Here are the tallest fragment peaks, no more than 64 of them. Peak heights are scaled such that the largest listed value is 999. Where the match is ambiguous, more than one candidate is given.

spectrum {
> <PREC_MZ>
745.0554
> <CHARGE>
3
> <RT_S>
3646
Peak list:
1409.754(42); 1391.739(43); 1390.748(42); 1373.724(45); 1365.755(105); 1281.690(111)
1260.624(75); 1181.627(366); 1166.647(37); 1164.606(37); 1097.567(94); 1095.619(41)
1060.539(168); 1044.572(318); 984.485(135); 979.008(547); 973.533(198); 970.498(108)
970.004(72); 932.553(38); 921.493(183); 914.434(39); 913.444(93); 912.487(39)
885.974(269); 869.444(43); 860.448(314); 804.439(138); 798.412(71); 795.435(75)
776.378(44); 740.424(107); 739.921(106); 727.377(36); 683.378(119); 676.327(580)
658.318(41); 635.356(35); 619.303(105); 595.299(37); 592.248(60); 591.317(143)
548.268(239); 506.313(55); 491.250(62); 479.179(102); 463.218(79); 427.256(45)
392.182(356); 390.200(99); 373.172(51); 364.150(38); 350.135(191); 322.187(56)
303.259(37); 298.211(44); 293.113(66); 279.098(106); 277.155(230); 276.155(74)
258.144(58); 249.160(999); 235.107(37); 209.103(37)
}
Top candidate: LYDAYELK(+56.03)HALK(+56.03)GAGTNEK
Probability correct: 90%
Runners-up: none close
Modifications: propionylation on K8 and propionylation on K12
Monoisotopic mass: 2232.1426 Da
Bond coverage: 17 of 18
From protein: Annexin A5 (ANXA5, P08758)
Species: Homo sapiens
Measured neutral mass: 2232.144 Da
Stretches of unproven order: E18-K19
Peak assignments: 276.16 is y2 | 390.20 is y3 | 491.25 is y4 | 548.27 is y5 | 619.30 is y6 | 676.33 is y7 | 860.45 is y8 | 973.53 is y9 | 1044.57 is y10 | 1181.63 is y11 | 591.32 is y11++ | 1365.76 is y12 | 683.38 is y12++ | 739.92 is y13++ | 804.44 is y14++ | 885.97 is y15++ | 921.49 is y16++ | 979.01 is y17++ | 1060.54 is y18++ | 277.16 is b2 | 392.18 is b3 | 463.22 is b4 | 595.30 is b9++ | 1260.62 is b10 | 1373.72 is b11 | 258.14 is y2-H2O | 373.17 is y3-NH3 | 658.32 is y7-H2O | 1164.61 is y11-NH3 | 795.44 is y14-H2O++ | 912.49 is y16-H2O++ | 970.00 is y17-H2O++ | 970.50 is b17-H2O++ | 249.16 is a2 | 209.10 is HA internal | 235.11 is AY internal | 279.10 is YD internal | 293.11 is YE internal | 298.21 is LK(+56.03) internal | 322.19 is K(+56.03)H internal | 350.14 is YDA internal | 364.15 is AYE internal | 427.26 is ELK(+56.03) internal | 479.18 is DAYE internal | 740.42 is y13++ isotope

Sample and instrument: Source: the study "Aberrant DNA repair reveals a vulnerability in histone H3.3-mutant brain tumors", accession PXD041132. Origin (species): Homo sapiens. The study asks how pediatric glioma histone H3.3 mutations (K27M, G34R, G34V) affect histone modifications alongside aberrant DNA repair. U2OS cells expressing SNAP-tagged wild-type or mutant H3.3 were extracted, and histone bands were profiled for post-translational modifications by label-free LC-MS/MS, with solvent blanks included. Conditions of this sample: strain: U2OS; material: cells (histone gel bands from total extract). Digestion of the proteins employed trypsin. The mass spectrometer used was Q Exactive HF, with HCD as the fragmentation method.